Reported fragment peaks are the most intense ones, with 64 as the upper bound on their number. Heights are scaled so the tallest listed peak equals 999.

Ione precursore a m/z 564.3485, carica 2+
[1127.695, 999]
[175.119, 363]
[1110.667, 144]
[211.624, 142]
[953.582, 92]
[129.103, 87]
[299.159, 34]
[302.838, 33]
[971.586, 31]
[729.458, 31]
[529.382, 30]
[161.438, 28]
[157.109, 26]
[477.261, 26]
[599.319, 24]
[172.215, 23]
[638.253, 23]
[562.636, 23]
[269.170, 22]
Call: REIAEILKR
Estimated confidence: firm
Molecular formula: C49H90N16O14
Calculated monoisotopic mass: 1126.6822 Da
Precursor mass error: +0.2 ppm
Backbone bonds with an ion: 4 of 8
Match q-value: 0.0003
Protein match: Small ribosomal subunit protein uS8 (rpsH, P12879)
Residues: 34-42
Species: Bacillus subtilis
Neutral mass: 1126.682 Da
Residues whose order the peaks leave open: E2-I3, A4-E5, I6-K8
Peak annotations: 157.109 = y1-H2O | 175.119 = y1 | 529.382 = y4 | 599.319 = b5 | 729.458 = y6 | 953.582 = b8 | 971.586 = y8 | 1127.695 = prec

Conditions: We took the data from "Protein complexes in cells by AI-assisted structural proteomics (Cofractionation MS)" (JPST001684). The specimen is from Bacillus subtilis subsp. subtilis str. 168. The proteins underwent trypsin digestion. Note that the instrument was Q Exactive.